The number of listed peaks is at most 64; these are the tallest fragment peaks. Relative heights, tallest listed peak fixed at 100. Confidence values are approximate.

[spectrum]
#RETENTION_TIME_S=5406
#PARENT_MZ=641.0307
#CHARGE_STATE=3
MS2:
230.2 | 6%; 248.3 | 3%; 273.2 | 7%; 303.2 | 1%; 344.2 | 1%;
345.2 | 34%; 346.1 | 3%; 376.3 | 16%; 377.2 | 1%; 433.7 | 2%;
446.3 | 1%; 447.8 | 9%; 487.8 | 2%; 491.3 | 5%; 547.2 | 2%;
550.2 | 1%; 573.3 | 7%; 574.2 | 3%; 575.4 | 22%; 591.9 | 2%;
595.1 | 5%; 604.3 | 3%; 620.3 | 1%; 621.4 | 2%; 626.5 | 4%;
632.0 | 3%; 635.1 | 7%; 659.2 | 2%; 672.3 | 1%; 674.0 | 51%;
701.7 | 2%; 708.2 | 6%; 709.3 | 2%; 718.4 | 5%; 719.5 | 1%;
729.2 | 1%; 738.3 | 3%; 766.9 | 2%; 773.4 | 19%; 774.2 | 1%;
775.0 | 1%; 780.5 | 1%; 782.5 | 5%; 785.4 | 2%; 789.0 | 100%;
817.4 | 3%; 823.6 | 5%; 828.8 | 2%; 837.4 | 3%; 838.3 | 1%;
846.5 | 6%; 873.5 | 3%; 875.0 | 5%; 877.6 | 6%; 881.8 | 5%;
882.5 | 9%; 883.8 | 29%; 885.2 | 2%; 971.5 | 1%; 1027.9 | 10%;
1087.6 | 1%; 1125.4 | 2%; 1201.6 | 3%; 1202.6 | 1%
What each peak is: b1 at 345.2 | y1 at 376.3 | y1+i at 377.2 | b2 at 446.3 | b5^2 at 447.8 | y2 at 491.3 | b3 at 575.4 | y3 at 604.3 | y9^2 at 674.0 | y4 at 718.4 | y4+i at 719.5 | b11^2 at 773.4 | y11^2 at 789.0 | y5 at 817.4
Candidate: (tmt)-N(deam)TEYRPIVNIDK(tmt) (0.99)
PTMs: a TMT 6/10/11-plex tag on the N-terminus, deamidation on N1 and a TMT 6/10/11-plex tag on K12
Formula: C80[13C]8H143N19[15N]2O26
Calculated monoisotopic mass: 1920.0722 Da
Explained intensity: 59%
Bond coverage: 9 of 11
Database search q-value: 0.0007
Taxon: Paratrimastix pyriformis
Precursor neutral mass: 1920.070 Da

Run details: Species of origin: Paratrimastix pyriformis. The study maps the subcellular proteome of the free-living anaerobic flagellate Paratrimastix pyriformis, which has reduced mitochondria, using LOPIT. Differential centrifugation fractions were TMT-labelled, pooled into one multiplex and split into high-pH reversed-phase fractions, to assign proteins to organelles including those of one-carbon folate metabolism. Sample conditions: material: cells; tmt channels: differential centrifugation subcellular fractions (LOPIT). Protein digestion was performed with trypsin. Setup: Orbitrap Fusion, CID. Fragment m/z values are accurate only to about 0.5.